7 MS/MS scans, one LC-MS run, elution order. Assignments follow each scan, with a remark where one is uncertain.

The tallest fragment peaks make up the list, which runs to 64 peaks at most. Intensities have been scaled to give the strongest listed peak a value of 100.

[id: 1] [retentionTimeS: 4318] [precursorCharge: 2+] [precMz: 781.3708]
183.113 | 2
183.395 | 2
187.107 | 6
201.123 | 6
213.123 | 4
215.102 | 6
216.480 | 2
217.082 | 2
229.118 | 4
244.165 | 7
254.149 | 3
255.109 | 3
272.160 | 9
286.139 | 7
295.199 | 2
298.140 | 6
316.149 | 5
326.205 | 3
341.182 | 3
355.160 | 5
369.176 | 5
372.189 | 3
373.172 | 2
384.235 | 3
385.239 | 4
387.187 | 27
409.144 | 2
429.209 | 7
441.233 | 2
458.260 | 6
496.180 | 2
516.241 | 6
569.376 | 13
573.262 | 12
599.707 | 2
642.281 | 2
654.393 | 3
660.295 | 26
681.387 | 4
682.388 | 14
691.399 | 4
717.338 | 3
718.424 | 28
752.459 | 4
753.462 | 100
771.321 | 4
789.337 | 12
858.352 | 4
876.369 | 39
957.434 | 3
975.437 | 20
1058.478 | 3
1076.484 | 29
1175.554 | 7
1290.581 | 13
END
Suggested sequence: TGIDVTVSESGSGN[Ammonia-loss]GAK (55%); or another sequence or form (45%)
Marked peaks: 187.107 [internal VS]; 201.123 [y2-NH3]; 215.102 [internal DV]; 217.082 [internal SE]; 229.118 [internal ID]; 244.165 [a3]; 254.149 [b3-H2O]; 272.160 [b3]; 286.139 [internal GID]; 298.140 [internal DVT-H2O]; 316.149 [internal DVT]; 355.160 [y4-NH3]; 369.176 [b4-H2O]; 372.189 [y4]; 387.187 [b4]; 429.209 [y5]; 516.241 [y6]; 573.262 [y7]; 642.281 [y8-H2O]; 660.295 [y8]; 771.321 [y9-H2O]; 789.337 [y9]; 858.352 [y10-H2O]; 876.369 [y10]; 957.434 [y11-H2O]; 975.437 [y11]; 1058.478 [y12-H2O]; 1076.484 [y12]; 1175.554 [y13]; 1290.581 [y14]

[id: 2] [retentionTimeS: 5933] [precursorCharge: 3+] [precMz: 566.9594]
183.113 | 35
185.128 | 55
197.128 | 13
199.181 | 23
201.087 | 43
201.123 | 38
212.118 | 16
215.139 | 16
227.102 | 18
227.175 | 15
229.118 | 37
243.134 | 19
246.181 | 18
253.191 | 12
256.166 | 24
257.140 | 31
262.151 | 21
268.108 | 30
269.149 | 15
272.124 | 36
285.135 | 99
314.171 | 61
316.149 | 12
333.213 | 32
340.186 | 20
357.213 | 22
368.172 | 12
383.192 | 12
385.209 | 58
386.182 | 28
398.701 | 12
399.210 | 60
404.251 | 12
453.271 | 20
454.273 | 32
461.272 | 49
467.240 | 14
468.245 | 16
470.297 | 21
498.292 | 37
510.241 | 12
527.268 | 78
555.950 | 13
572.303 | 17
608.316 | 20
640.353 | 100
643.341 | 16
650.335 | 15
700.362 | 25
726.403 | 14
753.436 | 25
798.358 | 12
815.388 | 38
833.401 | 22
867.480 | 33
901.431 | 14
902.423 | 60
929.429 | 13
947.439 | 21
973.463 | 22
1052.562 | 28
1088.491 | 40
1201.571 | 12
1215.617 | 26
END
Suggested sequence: LAAELLDASN[Ammonia-loss]EQGASVK (35%); or another sequence or form (65%)
Marked peaks: 185.128 [b2]; 246.181 [y2]; 256.166 [b3]; 272.124 [internal AAE]; 314.171 [internal AEL]; 333.213 [y3]; 357.213 [a4]; 385.209 [b4]; 404.251 [y4]; 461.272 [y5]; 470.297 [a5]; 498.292 [b5]; 572.303 [y6-NH3]; 700.362 [y7-H2O]; 726.403 [b7]; 798.358 [y8-NH3]; 815.388 [y8]; 902.423 [y9]; 973.463 [y10]; 1088.491 [y11]; 1201.571 [y12]

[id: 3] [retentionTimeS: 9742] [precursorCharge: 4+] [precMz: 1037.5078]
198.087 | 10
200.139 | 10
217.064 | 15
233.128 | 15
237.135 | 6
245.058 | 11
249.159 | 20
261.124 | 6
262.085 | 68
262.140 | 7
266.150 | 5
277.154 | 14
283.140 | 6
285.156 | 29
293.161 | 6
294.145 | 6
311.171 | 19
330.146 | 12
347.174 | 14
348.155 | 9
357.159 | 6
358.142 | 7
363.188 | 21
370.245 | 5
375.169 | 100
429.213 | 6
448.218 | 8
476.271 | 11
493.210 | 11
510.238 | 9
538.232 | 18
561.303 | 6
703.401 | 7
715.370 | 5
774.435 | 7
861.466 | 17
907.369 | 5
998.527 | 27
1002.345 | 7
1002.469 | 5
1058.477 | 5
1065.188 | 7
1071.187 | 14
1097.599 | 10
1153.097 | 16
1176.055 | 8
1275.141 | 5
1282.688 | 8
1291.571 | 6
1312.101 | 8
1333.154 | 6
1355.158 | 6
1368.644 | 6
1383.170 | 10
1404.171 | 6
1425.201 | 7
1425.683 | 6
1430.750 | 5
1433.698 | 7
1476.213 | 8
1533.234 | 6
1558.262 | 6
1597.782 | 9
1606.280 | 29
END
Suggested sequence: M[Oxidation]NIYIGNLPYSVTDEDLRDKFSEFGQVHSANIITDK selected as M+1 (90%); or M[Oxidation]NIYIGN[Deamidated]LPYSVTDEDLRDKFSEFGQVHSANIITDK (5%)
A deamidated peptide is hard to tell from a heavier isotope of the unmodified one.
Marked peaks, taking the likeliest candidate: 198.087 [b2-CH4SO]; 233.128 [internal PY-CO]; 237.135 [internal VH]; 245.058 [b2-NH3]; 249.159 [internal IY-CO]; 261.124 [internal PY]; 262.085 [b2]; 262.140 [y2]; 277.154 [internal IY]; 285.156 [internal IGN]; 311.171 [b3-CH4SO]; 330.146 [internal PYS-H2O]; 347.174 [a3]; 348.155 [internal PYS]; 357.159 [b3-H2O]; 358.142 [b3-NH3]; 363.188 [y3]; 375.169 [b3]; 448.218 [internal YIGN]; 476.271 [y4]; 510.238 [a4]; 538.232 [b4]; 703.401 [y6]; 715.370 [y13^2]; 774.435 [y7]; 861.466 [y8]; 998.527 [y9]; 1071.187 [y28^3]; 1097.599 [y10]; 1153.097 [y20^2]; 1275.141 [y22^2]; 1383.170 [y24^2]; 1476.213 [y26^2]; 1606.280 [y28^2]

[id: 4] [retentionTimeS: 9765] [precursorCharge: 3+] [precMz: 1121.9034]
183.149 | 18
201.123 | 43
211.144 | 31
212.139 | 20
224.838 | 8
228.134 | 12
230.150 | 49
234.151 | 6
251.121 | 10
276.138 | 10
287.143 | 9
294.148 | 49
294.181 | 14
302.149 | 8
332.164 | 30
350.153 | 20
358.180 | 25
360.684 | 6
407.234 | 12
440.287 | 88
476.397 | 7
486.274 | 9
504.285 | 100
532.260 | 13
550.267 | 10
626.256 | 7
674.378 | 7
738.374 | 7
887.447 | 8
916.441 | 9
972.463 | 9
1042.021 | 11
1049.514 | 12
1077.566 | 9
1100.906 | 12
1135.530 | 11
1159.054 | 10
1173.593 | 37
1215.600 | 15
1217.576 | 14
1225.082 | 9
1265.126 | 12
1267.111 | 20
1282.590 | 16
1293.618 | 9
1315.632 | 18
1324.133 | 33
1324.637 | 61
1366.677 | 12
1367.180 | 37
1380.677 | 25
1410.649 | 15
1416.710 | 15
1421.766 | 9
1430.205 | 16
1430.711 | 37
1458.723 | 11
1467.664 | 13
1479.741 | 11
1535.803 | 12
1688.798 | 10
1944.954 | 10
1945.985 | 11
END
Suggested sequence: TVMFAIDHGYFQGPTTGLERPDVNIVPLM[Oxidation]K selected as M+1 (99%)
Marked peaks: 201.123 [b2]; 230.150 [y2-CH4SO]; 276.138 [y2-H2O]; 294.148 [y2]; 332.164 [b3]; 350.153 [internal MFA]; 358.180 [internal PLM[Oxidation]]; 407.234 [y3]; 440.287 [y4-CH4SO]; 486.274 [y4-H2O]; 504.285 [y4]; 532.260 [b5-H2O]; 550.267 [b5]; 972.463 [b9]; 1135.530 [b10]; 1217.576 [b22^2]; 1267.111 [b23^2]; 1282.590 [b11]; 1324.133 [b24^2]; 1324.637 [b24^2 13C]; 1380.677 [b25^2]; 1410.649 [b12]; 1430.205 [b26^2]; 1430.711 [b26^2 13C]; 1467.664 [b13]

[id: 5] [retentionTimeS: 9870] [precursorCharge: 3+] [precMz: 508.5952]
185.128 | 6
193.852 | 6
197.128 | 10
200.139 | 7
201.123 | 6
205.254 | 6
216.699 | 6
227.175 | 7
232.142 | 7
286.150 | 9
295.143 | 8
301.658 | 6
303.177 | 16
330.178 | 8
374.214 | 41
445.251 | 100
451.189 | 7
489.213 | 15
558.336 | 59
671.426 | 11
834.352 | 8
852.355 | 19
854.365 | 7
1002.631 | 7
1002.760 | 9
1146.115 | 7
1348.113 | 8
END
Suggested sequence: MSGGGVFTDILAAAGR selected as M+1 (90%)
Marked peaks: 185.128 [internal LA]; 227.175 [internal IL]; 232.142 [y2]; 286.150 [y3-NH3]; 303.177 [y3]; 374.214 [y4]; 445.251 [y5]; 489.213 [b6]; 558.336 [y6]; 671.426 [y7]; 834.352 [b9-H2O]; 852.355 [b9]

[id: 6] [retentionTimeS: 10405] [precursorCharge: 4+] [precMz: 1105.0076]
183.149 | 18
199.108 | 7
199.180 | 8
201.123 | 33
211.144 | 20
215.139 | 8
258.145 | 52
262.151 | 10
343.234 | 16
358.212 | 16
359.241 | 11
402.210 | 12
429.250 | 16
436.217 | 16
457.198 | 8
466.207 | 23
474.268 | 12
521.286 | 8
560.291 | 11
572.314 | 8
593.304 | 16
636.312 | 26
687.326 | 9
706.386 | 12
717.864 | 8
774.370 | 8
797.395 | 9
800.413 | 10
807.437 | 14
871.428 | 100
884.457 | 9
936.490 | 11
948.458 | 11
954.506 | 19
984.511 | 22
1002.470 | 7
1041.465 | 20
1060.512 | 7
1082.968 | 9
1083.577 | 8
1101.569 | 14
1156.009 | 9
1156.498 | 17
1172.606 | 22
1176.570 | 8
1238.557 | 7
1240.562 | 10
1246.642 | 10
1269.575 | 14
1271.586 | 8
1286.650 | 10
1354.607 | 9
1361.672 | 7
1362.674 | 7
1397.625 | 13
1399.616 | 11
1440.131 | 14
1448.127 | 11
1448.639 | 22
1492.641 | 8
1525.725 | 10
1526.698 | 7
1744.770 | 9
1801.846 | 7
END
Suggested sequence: IINDHITFFANFSPTEEEFSEEEYKQLDDEFESMRK selected as M+2 (90%)
Marked peaks: 199.180 [a2]; 521.286 [y4]; 593.304 [b5]; 706.386 [b6]; 797.395 [y6]; 807.437 [b7]; 936.490 [b8-H2O]; 954.506 [b8]; 1041.465 [y8]; 1101.569 [b9]; 1156.498 [y9]; 1172.606 [b10]; 1269.575 [y10]; 1286.650 [b11]; 1397.625 [y11]; 1448.127 [y23^2]; 1448.639 [y23^2 13C]; 1525.725 [y12]

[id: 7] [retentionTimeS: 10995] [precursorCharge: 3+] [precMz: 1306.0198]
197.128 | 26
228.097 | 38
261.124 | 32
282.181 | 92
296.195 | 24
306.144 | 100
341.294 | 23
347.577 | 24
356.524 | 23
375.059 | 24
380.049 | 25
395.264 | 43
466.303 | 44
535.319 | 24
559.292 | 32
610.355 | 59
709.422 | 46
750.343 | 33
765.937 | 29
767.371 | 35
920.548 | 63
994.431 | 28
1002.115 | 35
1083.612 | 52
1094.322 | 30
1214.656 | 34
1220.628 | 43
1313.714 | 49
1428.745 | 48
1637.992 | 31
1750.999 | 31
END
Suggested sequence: SAFLANYPALIASGVPVVVGTTGWDDVMPQVREEVVK selected as M+1 (60%); or another sequence or form (40%)
Marked peaks: 282.181 [internal PAL]; 296.195 [internal VPV]; 306.144 [b3]; 395.264 [internal PALI]; 466.303 [internal PALIA]; 750.343 [b7-NH3]; 767.371 [b7]; 1083.612 [y9]; 1214.656 [y10]; 1220.628 [y22^2]; 1313.714 [y11]; 1428.745 [y12]

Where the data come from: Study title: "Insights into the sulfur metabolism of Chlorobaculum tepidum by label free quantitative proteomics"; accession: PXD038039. Organism: Chlorobaculum tepidum TLS. Recorded for this sample: material: whole cell lysate; time: 20 hours post incubation. Protease: trypsin. Fragmented using HCD.